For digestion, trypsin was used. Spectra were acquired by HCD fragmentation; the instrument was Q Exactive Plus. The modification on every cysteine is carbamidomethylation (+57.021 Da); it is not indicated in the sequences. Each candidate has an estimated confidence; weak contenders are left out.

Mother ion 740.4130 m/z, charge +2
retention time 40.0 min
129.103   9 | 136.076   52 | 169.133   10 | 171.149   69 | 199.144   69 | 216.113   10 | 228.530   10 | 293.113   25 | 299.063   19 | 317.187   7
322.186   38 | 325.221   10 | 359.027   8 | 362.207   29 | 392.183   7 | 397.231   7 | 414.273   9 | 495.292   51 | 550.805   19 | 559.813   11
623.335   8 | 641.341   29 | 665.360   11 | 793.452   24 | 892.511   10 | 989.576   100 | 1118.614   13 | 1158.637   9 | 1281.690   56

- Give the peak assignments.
  136.08  imm(Y)
171.15  a2
199.14  b2
293.11  int YE
322.19  y2
325.22  int PVK
362.21  b3
392.18  int VYE
397.23  y6^2+
495.29  y8^2+
550.81  y9-H2O^2+
559.81  y9^2+
641.34  y10^2+
665.36  y5
793.45  y6
989.58  y8
1118.61  y9
1158.64  b10
1281.69  y10

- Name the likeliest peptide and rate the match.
  VVYEPVKITEFR, near certain, 99%

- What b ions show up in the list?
  b2, b3 and b10.

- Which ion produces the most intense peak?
  The peak at m/z 989.576 comes from y8, that is, the last 8 residues (PVKITEFR), charge 1+.

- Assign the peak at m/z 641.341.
  The peak at m/z 641.341 is assigned to y10^2+, which represents the last 10 residues (YEPVKITEFR), charge 2+.